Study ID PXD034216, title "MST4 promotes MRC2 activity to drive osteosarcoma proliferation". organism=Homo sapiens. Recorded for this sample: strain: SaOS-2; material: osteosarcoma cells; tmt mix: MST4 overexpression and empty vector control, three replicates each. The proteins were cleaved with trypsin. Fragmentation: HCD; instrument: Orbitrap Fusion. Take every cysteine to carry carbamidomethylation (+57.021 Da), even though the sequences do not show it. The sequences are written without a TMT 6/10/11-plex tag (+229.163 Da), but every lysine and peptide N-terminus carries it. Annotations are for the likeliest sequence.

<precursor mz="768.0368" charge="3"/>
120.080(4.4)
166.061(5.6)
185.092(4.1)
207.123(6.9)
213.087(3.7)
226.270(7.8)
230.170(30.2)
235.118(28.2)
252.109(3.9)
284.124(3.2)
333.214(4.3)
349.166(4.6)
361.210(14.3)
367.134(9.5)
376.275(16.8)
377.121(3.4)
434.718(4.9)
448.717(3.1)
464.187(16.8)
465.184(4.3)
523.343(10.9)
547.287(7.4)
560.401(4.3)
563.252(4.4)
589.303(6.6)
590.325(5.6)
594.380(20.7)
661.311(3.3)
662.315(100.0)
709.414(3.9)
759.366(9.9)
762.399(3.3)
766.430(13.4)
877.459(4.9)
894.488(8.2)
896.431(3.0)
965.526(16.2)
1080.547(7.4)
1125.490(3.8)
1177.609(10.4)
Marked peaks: 120.080 = Imm-F, 185.092 = int. DP-CO, 207.123 = int. PH-CO, 213.087 = int. DP, 230.170 = intact tag, 235.118 = int. PH, 252.109 = int. HN, 284.124 = int. PN[Deamidated]A, 333.214 = a1, 361.210 = b1, 367.134 = int. HND, 376.275 = y1, 448.717 = b5++, 464.187 = int. DPHN, 523.343 = y2, 547.287 = b2, 563.252 = b7++, 589.303 = y9++, 594.380 = y3, 662.315 = b3, 709.414 = y4, 759.366 = b4, 766.430 = y5, 877.459 = y6-NH3, 894.488 = y6, 896.431 = b5, 965.526 = y7, 1080.547 = y8, 1125.490 = b7, 1177.609 = y9
Peptide: MWDPHNDPN[Deamidated]AQGDAFK
Probability: 0.99
Modified residues: deamidation on N9
Calculated monoisotopic mass: 2301.0890 Da
Precursor mass error: -0.2 ppm
Explained intensity: 89%
Bonds covered: 14 of 15
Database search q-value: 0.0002
Protein: U1 small nuclear ribonucleoprotein 70 kDa (SNRNP70, P08621)
Protein positions: 88-103
Protein's organism: Homo sapiens
Residues whose order the peaks leave open: N6-D7